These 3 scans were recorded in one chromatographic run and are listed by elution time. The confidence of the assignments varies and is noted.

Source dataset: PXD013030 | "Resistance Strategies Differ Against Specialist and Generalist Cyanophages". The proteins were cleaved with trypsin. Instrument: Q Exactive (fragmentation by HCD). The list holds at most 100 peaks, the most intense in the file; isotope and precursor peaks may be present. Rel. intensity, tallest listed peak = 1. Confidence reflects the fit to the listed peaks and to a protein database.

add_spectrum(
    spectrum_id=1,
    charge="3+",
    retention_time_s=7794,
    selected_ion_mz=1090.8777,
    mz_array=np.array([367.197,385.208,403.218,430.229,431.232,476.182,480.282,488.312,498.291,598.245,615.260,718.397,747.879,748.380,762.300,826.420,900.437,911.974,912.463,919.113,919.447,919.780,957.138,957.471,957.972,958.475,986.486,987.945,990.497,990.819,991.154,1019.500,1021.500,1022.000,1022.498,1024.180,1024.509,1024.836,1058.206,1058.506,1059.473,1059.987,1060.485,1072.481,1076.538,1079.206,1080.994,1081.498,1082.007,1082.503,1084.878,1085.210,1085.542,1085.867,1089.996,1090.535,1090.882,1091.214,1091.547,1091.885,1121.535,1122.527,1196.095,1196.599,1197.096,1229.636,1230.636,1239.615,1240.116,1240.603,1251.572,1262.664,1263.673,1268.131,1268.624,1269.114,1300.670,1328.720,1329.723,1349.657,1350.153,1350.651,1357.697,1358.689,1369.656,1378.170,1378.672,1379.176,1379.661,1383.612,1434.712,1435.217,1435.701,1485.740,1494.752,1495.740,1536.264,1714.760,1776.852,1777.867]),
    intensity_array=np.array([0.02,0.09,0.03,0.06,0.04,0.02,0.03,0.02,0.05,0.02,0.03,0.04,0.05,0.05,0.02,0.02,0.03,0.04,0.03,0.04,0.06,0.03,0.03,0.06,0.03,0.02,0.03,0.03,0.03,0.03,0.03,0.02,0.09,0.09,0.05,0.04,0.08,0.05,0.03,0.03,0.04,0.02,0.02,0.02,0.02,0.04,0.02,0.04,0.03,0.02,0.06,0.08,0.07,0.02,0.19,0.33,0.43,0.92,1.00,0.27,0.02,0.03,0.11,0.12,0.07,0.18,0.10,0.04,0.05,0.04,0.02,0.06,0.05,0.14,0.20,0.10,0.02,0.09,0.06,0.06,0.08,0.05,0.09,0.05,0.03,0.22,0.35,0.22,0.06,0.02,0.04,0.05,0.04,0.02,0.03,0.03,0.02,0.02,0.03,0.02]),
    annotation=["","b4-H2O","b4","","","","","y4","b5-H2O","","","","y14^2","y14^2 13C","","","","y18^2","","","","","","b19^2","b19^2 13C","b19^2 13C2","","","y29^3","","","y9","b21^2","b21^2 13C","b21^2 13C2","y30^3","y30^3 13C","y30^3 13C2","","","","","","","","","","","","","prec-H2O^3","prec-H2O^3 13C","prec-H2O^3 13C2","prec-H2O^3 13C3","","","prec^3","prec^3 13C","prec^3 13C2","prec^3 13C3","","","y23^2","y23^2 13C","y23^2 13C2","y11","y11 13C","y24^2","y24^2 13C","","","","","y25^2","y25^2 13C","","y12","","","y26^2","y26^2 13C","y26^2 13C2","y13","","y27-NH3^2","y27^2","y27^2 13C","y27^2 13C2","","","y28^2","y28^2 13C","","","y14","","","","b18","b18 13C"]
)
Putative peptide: VTTTIGYGSPNK[Carbamidomethyl]GDTAGVHGAPLGEDETVLTR - low, 60%; else VTTTIGYGSPNKGD[Carbamidomethyl]TAGVHGAPLGEDETVLTR - very low, 10%; else anything else - very low, 30%

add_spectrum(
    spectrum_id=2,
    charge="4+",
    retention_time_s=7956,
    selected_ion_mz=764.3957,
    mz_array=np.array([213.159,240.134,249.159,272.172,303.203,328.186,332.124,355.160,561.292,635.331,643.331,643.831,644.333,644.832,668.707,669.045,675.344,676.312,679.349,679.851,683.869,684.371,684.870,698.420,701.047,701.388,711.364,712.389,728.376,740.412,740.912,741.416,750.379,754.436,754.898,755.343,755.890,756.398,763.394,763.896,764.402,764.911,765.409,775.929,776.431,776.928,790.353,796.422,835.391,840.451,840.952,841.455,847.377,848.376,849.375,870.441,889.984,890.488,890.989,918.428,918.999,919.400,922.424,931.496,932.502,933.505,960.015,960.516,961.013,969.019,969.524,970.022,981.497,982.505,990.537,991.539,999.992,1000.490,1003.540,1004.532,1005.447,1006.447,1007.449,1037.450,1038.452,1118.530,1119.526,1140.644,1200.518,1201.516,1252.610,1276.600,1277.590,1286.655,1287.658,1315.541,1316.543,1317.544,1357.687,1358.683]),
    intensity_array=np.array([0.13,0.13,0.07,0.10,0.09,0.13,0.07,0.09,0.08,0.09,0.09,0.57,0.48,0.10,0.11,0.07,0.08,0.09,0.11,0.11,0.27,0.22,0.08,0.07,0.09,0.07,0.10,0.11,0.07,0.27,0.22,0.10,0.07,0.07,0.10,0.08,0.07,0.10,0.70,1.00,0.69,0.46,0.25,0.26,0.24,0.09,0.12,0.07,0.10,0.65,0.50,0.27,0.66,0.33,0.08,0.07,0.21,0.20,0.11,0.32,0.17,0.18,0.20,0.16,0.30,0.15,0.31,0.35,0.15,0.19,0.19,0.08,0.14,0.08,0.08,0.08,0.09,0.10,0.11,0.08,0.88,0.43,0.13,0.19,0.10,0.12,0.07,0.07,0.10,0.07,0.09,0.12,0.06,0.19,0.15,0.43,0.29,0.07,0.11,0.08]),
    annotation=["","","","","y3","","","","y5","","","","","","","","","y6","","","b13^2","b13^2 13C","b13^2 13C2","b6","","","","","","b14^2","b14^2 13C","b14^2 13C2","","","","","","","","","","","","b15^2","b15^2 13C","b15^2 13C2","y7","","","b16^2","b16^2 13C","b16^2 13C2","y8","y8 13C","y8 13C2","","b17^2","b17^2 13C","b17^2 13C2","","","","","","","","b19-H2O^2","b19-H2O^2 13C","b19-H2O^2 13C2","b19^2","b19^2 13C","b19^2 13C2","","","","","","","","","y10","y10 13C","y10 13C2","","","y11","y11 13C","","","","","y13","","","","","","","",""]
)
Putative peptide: IKEQAKPIADSNAIAQ[Deamidated]VGTISAGNDEEVGK - very high, 99%

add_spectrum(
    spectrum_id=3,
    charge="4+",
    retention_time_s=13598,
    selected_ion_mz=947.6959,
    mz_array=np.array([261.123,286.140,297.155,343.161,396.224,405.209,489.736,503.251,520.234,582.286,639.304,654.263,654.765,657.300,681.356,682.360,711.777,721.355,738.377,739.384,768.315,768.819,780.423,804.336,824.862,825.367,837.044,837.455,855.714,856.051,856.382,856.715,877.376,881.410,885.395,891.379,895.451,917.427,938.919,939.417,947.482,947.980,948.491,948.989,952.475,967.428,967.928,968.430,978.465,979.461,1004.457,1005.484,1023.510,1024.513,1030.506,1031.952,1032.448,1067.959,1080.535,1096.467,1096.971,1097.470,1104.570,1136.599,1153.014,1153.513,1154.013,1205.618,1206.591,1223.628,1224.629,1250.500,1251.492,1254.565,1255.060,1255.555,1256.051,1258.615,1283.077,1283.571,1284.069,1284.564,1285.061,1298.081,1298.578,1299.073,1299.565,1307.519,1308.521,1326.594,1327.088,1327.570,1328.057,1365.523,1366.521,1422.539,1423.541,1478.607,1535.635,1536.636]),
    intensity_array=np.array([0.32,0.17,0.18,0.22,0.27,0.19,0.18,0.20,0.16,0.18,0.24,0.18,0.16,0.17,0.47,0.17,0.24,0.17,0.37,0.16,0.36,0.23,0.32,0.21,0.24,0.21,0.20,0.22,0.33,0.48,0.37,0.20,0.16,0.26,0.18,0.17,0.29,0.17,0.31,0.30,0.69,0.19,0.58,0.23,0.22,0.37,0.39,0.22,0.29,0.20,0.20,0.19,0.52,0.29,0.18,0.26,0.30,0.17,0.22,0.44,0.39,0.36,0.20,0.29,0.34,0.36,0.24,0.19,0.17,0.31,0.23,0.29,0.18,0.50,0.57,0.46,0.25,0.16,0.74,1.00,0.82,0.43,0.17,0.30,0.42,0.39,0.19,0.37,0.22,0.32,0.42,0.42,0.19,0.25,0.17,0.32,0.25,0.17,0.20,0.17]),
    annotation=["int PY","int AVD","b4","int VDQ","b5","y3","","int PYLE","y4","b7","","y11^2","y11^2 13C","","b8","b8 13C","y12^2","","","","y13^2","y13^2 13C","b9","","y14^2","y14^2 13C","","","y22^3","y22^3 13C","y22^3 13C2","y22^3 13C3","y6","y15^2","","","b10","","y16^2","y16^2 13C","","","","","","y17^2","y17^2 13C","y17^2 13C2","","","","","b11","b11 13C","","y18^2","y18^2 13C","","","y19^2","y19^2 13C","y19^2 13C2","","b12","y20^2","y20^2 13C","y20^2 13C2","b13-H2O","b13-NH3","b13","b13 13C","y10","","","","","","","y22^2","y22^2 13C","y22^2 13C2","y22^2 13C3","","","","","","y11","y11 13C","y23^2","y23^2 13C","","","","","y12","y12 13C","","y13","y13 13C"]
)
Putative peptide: AGPAVDAVVDQISPYLEEGDLLIDGGNSDYH[Carbamidomethyl]DTER - low, 50%; else AGPAVDAVVDQISPYLEEGDLLIDGGNSD[Carbamidomethyl]YHDTER - very low, 25%; else anything else - very low, 25%